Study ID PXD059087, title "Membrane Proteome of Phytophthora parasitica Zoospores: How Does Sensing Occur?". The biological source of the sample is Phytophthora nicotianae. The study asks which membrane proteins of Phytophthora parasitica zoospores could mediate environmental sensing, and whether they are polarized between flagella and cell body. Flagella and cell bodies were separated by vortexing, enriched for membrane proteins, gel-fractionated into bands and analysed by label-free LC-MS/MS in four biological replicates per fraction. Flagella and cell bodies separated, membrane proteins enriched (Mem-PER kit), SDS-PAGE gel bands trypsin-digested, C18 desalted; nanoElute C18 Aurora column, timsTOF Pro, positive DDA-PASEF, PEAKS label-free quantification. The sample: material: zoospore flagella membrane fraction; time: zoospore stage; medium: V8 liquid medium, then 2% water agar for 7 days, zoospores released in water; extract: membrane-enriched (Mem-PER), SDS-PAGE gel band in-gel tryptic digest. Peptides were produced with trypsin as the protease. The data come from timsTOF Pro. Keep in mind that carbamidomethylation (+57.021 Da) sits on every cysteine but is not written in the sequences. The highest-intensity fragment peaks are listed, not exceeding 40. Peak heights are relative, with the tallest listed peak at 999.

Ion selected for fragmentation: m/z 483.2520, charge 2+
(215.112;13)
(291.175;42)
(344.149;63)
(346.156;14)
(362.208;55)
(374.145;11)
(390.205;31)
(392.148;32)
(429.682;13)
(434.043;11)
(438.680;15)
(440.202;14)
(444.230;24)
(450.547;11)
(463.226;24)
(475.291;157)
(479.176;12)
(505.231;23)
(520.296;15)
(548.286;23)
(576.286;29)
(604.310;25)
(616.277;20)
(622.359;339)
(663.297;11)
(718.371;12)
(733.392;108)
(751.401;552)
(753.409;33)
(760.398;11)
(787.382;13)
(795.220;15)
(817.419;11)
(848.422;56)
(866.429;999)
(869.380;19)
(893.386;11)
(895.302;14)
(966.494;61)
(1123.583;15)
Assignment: VDEFLASGK
Est. probability: 99%
Other contenders: none found
Formula: C43H68N10O15 | Theoretical neutral mass: 964.4866 Da | Precursor error: +3.0 ppm | Matched intensity: 83% | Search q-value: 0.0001 | Neutral mass: 964.489 Da | Residues whose order the peaks leave open: A6-K9
Peak identities: {"344.149": "b3", "362.208": "y4", "390.205": "internal EFL", "392.148": "internal DEF", "475.291": "y5", "505.231": "internal DEFL", "604.310": "b5", "622.359": "y6", "733.392": "y7-18", "751.401": "y7", "848.422": "y8-18", "866.429": "y8"}